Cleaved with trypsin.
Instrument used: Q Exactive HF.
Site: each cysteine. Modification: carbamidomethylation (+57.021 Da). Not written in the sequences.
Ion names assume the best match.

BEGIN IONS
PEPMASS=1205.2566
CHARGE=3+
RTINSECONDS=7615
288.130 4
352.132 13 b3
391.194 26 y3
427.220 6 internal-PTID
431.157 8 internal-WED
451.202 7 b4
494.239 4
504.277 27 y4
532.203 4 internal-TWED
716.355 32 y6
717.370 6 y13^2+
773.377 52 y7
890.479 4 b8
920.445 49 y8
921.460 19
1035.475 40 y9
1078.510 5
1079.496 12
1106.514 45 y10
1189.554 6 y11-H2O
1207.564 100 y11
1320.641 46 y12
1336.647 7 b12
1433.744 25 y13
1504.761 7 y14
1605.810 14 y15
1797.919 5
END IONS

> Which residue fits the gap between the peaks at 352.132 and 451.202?
Taking the difference yields 99.070, in agreement with valine (V), residue mass 99.068.

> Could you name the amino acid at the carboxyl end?
R, arginine.

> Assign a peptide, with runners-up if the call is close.
GM(ox)FVKPTIDETTWEDLETALITADFGPDISER, 0.90